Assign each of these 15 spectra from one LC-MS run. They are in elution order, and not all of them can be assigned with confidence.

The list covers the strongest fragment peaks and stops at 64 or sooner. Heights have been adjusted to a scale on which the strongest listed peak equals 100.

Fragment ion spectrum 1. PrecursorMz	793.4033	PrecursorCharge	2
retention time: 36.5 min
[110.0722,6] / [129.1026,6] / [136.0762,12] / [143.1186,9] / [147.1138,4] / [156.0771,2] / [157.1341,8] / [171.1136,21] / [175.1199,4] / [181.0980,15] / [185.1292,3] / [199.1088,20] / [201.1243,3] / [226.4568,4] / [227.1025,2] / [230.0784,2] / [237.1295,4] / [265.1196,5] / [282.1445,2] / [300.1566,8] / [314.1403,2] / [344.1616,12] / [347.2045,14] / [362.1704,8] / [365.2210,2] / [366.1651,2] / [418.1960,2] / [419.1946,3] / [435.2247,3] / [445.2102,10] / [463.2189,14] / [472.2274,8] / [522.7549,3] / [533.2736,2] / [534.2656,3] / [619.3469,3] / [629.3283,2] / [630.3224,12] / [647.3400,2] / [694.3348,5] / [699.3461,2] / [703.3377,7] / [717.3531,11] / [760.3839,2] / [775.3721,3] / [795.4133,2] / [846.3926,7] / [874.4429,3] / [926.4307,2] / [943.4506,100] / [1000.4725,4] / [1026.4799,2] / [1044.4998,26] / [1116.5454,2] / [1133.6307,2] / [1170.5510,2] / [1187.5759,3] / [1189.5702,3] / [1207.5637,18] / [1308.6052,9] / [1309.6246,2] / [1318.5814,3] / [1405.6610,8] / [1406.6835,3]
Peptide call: AVEVANQVNQWAEK - 0.90
Annotation:
147.11,y1+
533.27,y4+
775.37,y6+
874.44,y7+
1116.55,y9+
1187.58,y10+
171.11,b2+
300.16,b3+
129.10,y1-H2O+
1170.55,y10-NH3+
699.35,y12-H2O++
282.14,b3-H2O+
143.12,a2+

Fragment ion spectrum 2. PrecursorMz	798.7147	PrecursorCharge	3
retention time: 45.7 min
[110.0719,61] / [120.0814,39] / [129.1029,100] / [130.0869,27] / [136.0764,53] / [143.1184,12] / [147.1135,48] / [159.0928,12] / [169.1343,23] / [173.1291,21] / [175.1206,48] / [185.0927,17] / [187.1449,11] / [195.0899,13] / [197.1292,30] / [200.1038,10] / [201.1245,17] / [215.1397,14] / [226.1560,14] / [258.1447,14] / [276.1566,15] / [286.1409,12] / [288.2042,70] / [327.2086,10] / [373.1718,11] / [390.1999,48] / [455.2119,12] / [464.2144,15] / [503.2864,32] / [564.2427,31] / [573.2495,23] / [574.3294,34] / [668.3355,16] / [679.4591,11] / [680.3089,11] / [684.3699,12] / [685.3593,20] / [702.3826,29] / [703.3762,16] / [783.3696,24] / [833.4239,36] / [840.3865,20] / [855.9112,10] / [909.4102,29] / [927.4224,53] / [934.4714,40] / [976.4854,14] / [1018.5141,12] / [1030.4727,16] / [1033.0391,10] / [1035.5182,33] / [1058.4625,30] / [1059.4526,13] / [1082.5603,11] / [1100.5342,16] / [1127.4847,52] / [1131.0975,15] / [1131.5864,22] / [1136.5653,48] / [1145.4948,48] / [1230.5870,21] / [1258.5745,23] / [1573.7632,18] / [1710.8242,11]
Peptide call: LGRPEDDGSMSITTTMQAINEK - 0.99
Annotation:
147.11,y1+
276.16,y2+
390.20,y3+
503.29,y4+
702.38,y6+
833.42,y7+
934.47,y8+
1035.52,y9+
1136.57,y10+
668.34,b6+
783.37,b7+
840.39,b8+
927.42,b9+
464.21,b9++
1058.46,b10+
1145.49,b11+
573.25,b11++
1258.57,b12+
129.10,y1-H2O+
130.09,y1-NH3+
258.14,y2-H2O+
373.17,y3-NH3+
684.37,y6-H2O+
685.36,y6-NH3+
909.41,b9-H2O+
455.21,b9-H2O++
1127.48,b11-H2O+
564.24,b11-H2O++
143.12,a2+
1030.47,a10+
1230.59,a12+
173.13,SI-CO internal
187.14,IT-CO internal
197.13,IT-H2O internal
200.10,QA internal
201.12,SI internal
215.14,IT internal

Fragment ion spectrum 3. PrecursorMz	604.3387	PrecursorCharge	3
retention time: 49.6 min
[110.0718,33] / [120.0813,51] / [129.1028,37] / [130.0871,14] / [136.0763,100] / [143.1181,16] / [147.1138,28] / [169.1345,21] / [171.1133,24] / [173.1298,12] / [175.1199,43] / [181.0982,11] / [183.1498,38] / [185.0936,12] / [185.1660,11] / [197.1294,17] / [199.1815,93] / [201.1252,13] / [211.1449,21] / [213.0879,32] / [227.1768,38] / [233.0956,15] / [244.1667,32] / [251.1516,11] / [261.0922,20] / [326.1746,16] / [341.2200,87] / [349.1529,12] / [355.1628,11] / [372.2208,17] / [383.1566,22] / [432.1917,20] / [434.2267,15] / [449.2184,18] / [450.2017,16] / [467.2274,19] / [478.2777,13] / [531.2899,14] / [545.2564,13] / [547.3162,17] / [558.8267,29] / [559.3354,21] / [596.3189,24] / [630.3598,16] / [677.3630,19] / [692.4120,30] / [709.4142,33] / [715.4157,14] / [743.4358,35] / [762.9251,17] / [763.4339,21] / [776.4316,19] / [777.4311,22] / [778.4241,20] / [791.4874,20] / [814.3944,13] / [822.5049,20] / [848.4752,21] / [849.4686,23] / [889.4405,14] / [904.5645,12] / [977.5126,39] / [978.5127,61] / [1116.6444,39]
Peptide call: QGPTTPLPDLVTIHPPK - 0.99
Annotation:
147.11,y1+
244.17,y2+
341.22,y3+
171.11,y3++
478.28,y4+
692.41,y6+
791.49,y7+
904.56,y8+
1116.64,y10+
558.83,y10++
129.10,y1-H2O+
130.09,y1-NH3+
467.23,b5-H2O+
677.36,b7-H2O+
889.44,b9-H2O+
326.17,LPD internal
110.07,immonium H

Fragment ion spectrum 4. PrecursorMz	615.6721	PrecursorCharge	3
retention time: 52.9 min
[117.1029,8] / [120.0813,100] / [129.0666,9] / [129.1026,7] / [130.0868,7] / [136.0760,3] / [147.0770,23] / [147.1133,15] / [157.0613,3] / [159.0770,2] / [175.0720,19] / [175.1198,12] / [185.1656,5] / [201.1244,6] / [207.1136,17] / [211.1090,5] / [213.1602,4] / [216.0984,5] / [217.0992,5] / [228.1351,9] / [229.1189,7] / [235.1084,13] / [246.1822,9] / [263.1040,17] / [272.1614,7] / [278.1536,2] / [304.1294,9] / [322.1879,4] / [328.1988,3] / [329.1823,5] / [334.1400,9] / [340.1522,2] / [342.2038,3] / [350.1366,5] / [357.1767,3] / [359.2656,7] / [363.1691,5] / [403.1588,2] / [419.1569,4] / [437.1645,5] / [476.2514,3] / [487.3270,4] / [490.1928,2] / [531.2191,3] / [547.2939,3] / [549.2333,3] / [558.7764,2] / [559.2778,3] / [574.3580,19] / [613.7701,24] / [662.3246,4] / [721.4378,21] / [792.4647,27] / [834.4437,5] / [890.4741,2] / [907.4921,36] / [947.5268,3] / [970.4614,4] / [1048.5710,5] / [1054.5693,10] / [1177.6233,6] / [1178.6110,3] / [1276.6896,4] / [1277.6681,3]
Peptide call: VQEVIVETLLGKEEMK - 0.90
Annotation:
147.11,y1+
278.15,y2+
834.44,y7+
947.53,y8+
1048.57,y9+
1177.62,y10+
1276.69,y11+
228.14,b2+
357.18,b3+
129.10,y1-H2O+
130.09,y1-NH3+
211.11,b2-NH3+
340.15,b3-NH3+
329.18,a3+
Looks chimeric with: SSFDAFSQIVK, 2+, precursor 614.81. Ions: b2+ 175.07, y2+ 246.18, y3+ 359.27, y4+ 487.33, y5+ 574.36, y7+ 792.46, y8+ 907.49

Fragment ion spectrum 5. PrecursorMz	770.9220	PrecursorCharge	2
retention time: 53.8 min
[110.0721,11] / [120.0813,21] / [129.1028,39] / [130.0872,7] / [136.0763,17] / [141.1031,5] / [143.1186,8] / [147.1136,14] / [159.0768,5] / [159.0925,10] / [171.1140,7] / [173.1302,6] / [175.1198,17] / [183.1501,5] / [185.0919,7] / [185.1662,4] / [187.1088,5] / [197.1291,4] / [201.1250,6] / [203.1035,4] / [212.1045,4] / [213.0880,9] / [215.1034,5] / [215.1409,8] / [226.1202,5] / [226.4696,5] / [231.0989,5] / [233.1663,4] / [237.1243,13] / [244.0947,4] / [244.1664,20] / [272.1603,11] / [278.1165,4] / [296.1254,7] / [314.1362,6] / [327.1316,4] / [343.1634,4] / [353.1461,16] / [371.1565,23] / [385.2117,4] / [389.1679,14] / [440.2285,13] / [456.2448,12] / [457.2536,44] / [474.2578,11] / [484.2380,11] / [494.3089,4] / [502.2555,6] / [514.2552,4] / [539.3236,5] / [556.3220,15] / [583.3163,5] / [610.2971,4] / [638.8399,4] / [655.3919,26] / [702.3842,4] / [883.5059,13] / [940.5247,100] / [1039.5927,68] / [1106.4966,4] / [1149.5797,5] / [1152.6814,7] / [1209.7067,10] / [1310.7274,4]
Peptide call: ETTGIVGLDVVPNAR - 0.99
Annotation:
175.12,y1+
457.25,y4+
556.32,y5+
655.39,y6+
883.51,y8+
940.52,y9+
1039.59,y10+
1152.68,y11+
1209.71,y12+
231.10,b2+
389.17,b4+
502.26,b5+
440.23,y4-NH3+
213.09,b2-H2O+
314.14,b3-H2O+
371.16,b4-H2O+
484.24,b5-H2O+
583.32,b6-H2O+
203.10,a2+
474.26,a5+
143.12,GI-CO internal
159.08,TG internal
171.11,GI internal
187.11,DV-CO internal
197.13,VP internal
212.10,PN internal
215.10,DV internal
272.16,TGI internal
385.21,VGLD internal

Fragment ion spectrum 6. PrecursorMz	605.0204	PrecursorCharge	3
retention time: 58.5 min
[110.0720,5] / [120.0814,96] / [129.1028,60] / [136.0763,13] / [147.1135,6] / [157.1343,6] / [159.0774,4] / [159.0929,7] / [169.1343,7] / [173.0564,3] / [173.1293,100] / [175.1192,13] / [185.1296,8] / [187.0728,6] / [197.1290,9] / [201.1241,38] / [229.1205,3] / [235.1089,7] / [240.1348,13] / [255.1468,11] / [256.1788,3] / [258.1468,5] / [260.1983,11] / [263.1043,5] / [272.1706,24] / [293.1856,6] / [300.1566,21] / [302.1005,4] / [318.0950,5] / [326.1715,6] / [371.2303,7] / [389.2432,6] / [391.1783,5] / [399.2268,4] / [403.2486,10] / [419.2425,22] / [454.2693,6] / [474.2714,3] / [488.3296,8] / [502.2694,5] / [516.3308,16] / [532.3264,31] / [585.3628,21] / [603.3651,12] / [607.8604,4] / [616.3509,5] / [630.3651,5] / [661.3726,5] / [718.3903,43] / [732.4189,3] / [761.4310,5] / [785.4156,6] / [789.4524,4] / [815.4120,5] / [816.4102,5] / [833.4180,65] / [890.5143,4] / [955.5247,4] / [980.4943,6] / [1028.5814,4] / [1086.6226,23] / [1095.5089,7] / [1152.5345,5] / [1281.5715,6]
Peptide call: SLALDVKPVTGFPVEKL - 0.99
Annotation:
260.20,y2+
389.24,y3+
585.36,y5+
293.19,y5++
789.45,y7+
1086.62,y10+
607.86,y11++
201.12,b2+
371.23,y3-H2O+
173.13,a2+
240.13,VTG-H2O internal
258.15,VTG internal
300.16,ALD internal
326.17,PVE internal
399.23,ALDV internal
454.27,PVEK internal
502.27,PVTGF internal
120.08,immonium F

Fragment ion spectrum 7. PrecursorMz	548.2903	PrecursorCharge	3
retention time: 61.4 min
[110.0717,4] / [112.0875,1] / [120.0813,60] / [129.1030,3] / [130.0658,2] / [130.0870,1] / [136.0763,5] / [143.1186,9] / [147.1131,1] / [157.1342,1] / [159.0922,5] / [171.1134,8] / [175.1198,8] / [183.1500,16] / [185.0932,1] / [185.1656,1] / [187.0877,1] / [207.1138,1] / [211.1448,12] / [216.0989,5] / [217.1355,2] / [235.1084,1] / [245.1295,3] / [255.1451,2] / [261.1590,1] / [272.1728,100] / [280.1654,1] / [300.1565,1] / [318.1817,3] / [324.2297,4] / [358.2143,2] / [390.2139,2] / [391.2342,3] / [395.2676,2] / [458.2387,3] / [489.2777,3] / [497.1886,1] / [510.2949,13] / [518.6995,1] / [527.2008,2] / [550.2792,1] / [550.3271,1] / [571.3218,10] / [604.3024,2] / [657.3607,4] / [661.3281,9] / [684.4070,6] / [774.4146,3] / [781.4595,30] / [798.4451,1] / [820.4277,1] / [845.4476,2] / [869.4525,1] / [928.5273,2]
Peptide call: TNVPSIWAIGDVTNR - 0.90
Annotation:
175.12,y1+
390.21,y3+
489.28,y4+
604.30,y5+
661.33,y6+
774.41,y7+
845.45,y8+
216.10,b2+
869.45,b8+
112.09,immonium R-NH3
159.09,immonium W

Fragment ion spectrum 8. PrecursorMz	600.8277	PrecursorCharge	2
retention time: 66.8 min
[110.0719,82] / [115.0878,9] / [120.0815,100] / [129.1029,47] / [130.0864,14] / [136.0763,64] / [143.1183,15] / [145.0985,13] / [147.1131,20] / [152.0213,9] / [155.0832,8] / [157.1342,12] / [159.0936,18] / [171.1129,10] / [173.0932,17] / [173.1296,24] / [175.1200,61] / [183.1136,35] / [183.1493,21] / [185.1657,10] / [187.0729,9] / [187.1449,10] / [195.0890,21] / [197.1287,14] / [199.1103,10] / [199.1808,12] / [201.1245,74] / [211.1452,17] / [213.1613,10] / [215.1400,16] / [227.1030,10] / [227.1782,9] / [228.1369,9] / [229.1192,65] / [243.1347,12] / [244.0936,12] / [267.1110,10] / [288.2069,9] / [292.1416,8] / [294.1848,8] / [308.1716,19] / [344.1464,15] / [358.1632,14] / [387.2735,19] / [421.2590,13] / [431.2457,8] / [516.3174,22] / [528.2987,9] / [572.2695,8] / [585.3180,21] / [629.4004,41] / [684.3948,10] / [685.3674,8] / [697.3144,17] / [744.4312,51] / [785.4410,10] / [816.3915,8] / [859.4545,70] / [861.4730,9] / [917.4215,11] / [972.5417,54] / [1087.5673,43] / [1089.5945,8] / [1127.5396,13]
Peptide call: LDLDDLEVLR - 0.99
Annotation:
175.12,y1+
288.21,y2+
387.27,y3+
516.32,y4+
629.40,y5+
744.43,y6+
859.45,y7+
972.54,y8+
1087.57,y9+
229.12,b2+
201.12,a2+
344.15,DLD internal
358.16,DLE internal

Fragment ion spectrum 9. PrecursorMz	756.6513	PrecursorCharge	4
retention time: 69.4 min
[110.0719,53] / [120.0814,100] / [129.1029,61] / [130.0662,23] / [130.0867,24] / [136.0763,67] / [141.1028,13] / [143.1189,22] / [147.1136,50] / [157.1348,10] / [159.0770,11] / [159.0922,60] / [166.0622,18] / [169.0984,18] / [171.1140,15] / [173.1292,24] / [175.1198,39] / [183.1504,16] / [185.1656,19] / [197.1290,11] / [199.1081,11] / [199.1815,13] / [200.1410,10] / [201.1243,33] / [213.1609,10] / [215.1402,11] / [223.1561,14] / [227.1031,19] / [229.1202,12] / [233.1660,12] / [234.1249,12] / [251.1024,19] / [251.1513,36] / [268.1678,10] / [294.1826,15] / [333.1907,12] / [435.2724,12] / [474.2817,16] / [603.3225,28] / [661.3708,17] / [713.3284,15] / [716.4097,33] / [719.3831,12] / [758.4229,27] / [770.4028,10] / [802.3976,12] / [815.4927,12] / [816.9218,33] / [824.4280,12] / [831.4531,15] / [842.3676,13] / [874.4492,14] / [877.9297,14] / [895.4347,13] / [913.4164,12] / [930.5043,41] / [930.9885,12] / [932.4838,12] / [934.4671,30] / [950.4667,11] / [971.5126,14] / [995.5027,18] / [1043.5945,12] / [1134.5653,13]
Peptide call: IHNAELLFREDVTVDDLIDVIEGNRK - 0.90
Annotation:
147.11,y1+
474.28,y4+
603.32,y5+
716.41,y6+
930.50,y8+
1043.59,y9+
251.15,b2+
719.38,b12++
934.47,b16++
129.10,y1-H2O+
130.09,y1-NH3+
223.16,a2+
110.07,immonium H
120.08,immonium F

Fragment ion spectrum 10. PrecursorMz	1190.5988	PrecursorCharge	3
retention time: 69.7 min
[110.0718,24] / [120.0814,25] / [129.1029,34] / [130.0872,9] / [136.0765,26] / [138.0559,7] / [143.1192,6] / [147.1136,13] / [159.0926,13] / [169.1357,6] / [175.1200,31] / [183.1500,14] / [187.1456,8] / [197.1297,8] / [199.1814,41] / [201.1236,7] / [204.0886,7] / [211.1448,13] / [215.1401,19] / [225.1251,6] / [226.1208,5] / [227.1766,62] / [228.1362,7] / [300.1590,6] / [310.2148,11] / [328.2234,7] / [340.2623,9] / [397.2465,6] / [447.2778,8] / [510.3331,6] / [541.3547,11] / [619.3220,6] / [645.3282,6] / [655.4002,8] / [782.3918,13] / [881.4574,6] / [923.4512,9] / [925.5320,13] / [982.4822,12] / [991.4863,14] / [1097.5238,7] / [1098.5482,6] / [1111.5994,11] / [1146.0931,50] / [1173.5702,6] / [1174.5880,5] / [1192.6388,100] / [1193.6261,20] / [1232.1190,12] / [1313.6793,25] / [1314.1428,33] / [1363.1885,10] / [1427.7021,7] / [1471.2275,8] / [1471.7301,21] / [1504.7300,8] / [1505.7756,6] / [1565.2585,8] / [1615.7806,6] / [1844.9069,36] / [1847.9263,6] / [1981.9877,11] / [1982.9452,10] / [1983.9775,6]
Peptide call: ILLTSTSEVYGDPLVHPQDETYWGNVNPIGVR - 0.99
Annotation:
175.12,y1+
541.35,y5+
655.40,y6+
925.53,y9+
1111.60,y10+
1844.91,y16+
1981.99,y17+
991.49,y17++
1146.09,y20++
1232.12,y22++
1363.19,y24++
1427.70,y25++
1471.23,y26++
1565.26,y28++
1615.78,y29++
227.18,b2+
340.26,b3+
982.48,y17-H2O++
510.33,b5-H2O+
1314.14,b23-H2O++
199.18,a2+
183.15,PL-CO internal
187.15,LT-CO internal
197.13,LT-H2O internal
211.14,PL internal
215.14,LT internal
226.12,PQ internal
310.21,PLV internal
328.22,LLT internal
447.28,PLVH internal
110.07,immonium H
136.08,immonium Y
159.09,immonium W
1471.73,y26++ iso1

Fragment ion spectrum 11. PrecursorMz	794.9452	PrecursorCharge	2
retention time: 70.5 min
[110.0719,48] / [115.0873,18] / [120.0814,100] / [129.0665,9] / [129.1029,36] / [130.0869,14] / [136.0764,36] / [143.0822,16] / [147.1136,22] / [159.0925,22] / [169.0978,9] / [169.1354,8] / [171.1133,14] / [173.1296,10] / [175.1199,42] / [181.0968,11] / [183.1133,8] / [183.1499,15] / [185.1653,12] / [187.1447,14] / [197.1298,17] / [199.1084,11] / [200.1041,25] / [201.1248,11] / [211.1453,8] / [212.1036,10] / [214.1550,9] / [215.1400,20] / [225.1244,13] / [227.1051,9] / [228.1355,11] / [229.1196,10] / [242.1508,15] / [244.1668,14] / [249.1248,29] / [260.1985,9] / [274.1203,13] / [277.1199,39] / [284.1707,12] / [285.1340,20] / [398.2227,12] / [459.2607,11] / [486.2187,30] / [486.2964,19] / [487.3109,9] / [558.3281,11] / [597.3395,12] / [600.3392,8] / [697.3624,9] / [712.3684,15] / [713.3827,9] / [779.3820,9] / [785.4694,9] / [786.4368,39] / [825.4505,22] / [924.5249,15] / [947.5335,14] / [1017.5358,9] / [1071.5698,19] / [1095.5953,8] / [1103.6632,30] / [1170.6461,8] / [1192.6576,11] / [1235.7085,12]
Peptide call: RDVDSLLAFVNALR - 0.60
Annotation:
175.12,y1+
1103.66,y10+
1017.54,b9+
786.44,prec-NH3++
120.08,immonium F

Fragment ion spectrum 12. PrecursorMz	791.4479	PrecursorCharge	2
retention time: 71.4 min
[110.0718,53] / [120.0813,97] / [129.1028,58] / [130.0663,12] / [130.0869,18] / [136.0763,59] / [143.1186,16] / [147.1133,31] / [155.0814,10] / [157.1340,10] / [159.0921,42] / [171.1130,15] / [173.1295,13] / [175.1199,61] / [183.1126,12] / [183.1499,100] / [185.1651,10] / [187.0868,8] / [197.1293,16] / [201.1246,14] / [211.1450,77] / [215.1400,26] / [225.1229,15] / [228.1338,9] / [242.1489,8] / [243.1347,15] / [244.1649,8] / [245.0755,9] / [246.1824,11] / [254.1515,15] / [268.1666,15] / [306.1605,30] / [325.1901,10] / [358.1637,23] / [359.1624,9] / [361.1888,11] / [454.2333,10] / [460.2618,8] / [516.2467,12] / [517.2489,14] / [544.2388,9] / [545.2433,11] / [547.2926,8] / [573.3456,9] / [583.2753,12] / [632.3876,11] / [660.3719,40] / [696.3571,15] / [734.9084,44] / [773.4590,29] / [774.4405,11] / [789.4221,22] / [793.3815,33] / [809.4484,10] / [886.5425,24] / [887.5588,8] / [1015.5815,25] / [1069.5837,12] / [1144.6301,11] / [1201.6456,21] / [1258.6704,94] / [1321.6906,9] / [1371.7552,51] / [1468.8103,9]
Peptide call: IPLGGEELISLVADR - 0.99
Annotation:
175.12,y1+
361.19,y3+
573.35,y5+
660.37,y6+
773.46,y7+
886.54,y8+
1015.58,y9+
1144.63,y10+
1201.65,y11+
1258.67,y12+
1371.76,y13+
1468.81,y14+
734.91,y14++
211.15,b2+
696.36,b7+
809.45,b8+
183.15,a2+
143.12,LG-CO internal
171.11,LG internal
173.13,IS-CO internal
183.11,IS-H2O internal
201.12,IS internal
215.14,EL-CO internal
225.12,EL-H2O internal
228.13,LGG internal
243.13,EL internal
268.17,PLG internal
325.19,PLGG internal
454.23,PLGGE internal
583.28,PLGGEE internal

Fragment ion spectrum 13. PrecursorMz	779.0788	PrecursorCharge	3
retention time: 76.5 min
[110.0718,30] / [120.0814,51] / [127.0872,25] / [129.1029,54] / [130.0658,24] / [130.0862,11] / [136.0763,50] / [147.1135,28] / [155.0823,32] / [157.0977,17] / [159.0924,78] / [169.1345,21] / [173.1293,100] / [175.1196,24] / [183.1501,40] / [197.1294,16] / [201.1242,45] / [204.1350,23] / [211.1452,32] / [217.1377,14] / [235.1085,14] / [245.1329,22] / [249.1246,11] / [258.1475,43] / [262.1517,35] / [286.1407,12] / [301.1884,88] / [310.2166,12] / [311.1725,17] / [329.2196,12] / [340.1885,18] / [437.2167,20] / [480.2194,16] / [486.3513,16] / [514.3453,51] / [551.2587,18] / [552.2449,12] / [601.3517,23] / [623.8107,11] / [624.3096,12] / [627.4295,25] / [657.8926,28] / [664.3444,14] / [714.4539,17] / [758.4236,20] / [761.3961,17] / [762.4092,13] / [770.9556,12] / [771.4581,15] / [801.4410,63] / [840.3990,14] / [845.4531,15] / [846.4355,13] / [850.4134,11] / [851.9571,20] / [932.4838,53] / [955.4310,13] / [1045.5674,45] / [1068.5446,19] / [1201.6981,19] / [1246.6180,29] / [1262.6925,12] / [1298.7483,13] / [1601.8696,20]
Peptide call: SLGVEFTPLEESIKETVESLK - 0.90
Annotation:
147.11,y1+
1262.69,y11+
1601.87,y14+
801.44,y14++
851.96,y15++
201.12,b2+
258.15,b3+
129.10,y1-H2O+
130.09,y1-NH3+
329.22,y3-H2O+
173.13,a2+
286.14,GVE internal
340.19,PLE internal
120.08,immonium F

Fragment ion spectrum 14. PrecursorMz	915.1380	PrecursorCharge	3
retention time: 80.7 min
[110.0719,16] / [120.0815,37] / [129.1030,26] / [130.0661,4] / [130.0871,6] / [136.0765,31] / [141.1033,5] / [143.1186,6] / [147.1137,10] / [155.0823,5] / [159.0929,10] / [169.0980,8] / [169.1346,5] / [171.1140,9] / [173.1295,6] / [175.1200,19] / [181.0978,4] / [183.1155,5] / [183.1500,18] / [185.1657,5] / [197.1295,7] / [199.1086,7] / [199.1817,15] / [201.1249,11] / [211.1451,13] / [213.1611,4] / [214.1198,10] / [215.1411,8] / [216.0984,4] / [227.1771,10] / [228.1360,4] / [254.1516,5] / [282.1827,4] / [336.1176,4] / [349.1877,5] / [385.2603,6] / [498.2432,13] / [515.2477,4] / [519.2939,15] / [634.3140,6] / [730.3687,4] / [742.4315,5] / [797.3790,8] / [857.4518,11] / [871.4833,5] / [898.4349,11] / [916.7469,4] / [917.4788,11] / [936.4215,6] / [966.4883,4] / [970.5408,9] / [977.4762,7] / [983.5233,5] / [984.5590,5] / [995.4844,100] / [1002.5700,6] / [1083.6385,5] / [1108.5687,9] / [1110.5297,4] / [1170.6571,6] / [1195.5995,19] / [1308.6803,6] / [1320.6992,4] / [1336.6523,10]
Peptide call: LISSPLTMASYGDVLSLPTYDAVSSR - 0.90
Annotation:
175.12,y1+
349.19,y3+
519.29,y5+
634.31,y6+
797.38,y7+
898.43,y8+
995.48,y9+
498.24,y9++
1108.57,y10+
1195.60,y11+
1308.68,y12+
227.18,b2+
1336.65,b13+
977.48,y9-H2O+
983.52,b10-H2O+
199.18,a2+
143.12,AV-CO internal
171.11,AV internal
173.13,IS-CO internal
181.10,PT-H2O internal
183.12,IS-H2O internal
183.15,PL-CO internal
185.17,VL-CO internal
197.13,LT-H2O internal
199.11,PT internal
201.12,IS internal
211.15,PL internal
213.16,VL internal
215.14,LT internal
136.08,immonium Y

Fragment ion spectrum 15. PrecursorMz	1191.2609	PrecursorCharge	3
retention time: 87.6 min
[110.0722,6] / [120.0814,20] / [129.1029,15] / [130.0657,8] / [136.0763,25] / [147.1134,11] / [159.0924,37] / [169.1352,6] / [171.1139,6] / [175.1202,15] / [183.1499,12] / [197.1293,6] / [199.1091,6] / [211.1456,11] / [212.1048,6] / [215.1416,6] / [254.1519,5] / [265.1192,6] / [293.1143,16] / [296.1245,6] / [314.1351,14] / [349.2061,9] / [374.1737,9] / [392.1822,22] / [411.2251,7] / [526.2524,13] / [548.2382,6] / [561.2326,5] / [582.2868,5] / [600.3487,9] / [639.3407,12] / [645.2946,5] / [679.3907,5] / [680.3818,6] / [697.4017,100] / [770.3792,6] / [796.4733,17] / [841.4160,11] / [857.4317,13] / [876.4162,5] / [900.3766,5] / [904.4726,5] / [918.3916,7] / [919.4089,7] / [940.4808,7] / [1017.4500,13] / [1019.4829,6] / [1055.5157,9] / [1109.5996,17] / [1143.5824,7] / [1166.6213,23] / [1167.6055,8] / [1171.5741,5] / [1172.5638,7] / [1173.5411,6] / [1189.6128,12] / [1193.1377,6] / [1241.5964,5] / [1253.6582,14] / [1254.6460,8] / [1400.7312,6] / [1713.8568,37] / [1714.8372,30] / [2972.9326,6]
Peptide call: EYVLPVVDDIMAVDWIPTDFSGPSEVPPGSALR - 0.90
Annotation:
175.12,y1+
600.35,y6+
697.40,y7+
349.21,y7++
796.47,y8+
1109.60,y11+
1166.62,y12+
1253.66,y13+
1400.73,y14+
1713.86,y17+
857.43,y17++
293.11,b2+
392.18,b3+
679.39,y7-H2O+
680.38,y7-NH3+
1055.52,y20-H2O++
374.17,b3-H2O+
265.12,a2+
169.14,PV-CO internal
171.11,AV internal
183.15,LP-CO internal
197.13,PV internal
199.11,PT internal
211.15,LP internal
296.12,PTD-H2O internal
314.14,PTD internal
411.23,PVVD internal
526.25,PVVDD internal
548.24,PTDFS internal
639.34,PVVDDI internal
120.08,immonium F
136.08,immonium Y
159.09,immonium W

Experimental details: Proteins were proteolysed with trypsin. Peptide fragmentation: HCD.